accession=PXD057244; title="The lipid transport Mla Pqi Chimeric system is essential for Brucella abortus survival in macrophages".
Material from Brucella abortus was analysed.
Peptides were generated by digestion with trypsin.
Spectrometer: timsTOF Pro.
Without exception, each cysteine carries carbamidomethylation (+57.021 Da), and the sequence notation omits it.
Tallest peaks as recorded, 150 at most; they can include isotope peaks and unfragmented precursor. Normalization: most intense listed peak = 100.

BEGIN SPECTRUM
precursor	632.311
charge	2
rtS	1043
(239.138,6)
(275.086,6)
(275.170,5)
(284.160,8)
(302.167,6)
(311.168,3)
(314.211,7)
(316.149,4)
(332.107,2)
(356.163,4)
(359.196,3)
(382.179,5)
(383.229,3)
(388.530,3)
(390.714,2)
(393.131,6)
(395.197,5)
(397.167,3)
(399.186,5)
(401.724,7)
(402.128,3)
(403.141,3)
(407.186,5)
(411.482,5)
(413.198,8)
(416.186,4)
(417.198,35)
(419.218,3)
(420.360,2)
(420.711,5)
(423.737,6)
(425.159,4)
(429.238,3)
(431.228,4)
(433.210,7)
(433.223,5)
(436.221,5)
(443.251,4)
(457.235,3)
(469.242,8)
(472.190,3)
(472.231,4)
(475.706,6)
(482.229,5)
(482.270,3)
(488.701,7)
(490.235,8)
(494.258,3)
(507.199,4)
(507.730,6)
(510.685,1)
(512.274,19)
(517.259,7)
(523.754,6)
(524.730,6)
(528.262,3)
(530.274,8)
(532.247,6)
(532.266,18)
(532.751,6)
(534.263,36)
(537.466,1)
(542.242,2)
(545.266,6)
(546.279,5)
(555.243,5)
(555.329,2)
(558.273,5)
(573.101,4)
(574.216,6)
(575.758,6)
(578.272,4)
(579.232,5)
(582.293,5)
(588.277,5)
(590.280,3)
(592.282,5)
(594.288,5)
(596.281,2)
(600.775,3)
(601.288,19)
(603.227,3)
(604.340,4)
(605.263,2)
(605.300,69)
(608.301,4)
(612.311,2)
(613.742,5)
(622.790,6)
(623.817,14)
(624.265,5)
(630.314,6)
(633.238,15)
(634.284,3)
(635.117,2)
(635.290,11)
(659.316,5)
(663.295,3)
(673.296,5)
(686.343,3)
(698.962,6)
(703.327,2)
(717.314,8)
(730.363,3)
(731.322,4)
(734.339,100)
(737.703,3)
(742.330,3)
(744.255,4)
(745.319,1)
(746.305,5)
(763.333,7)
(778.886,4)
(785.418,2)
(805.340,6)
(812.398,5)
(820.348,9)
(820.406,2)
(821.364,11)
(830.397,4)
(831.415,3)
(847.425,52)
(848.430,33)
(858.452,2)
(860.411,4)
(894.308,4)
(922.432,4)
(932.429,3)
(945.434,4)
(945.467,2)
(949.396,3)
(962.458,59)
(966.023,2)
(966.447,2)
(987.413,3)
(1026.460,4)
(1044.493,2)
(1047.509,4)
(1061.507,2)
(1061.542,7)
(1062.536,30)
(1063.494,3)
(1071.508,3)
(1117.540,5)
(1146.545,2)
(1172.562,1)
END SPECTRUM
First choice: TTVDIEATNGSR (prob. 99%)
Theoretical neutral mass: 1262.6103 Da | Matched intensity: 45% | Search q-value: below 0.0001 | Source protein: DNA topoisomerase 1 (topA, Q578A3) | Species: Brucella abortus | Observed mass: 1262.607 Da | Order taken from the database: G10-R12
Peak labels: 734.339 -> y7, 605.300 -> y6, 962.458 -> y9, 847.425 -> y8, 534.263 -> y5, 417.198 -> b4, 848.430 -> y8 13C, 512.274 -> b5-H2O, 530.274 -> b5, 717.314 -> y7-NH3, 284.160 -> b3-H2O, 433.210 -> y4, 1061.542 -> y10, 302.167 -> b3, 659.316 -> b6, 399.186 -> b4-H2O, 588.277 -> y6-NH3, 316.149 -> internal TVD, 416.186 -> y4-NH3, 830.397 -> y8-NH3, 945.434 -> b9, 831.415 -> b8, 730.363 -> b7, 1071.508 -> b11-H2O, 1044.493 -> y10-NH3
Probable co-eluting peptide: SLLEGEGSSGGGGR (2+, m/z 631.80): 443.251 -> b4, 490.235 -> y6, 634.284 -> y8, 763.333 -> y9, 820.348 -> y10, 949.396 -> y11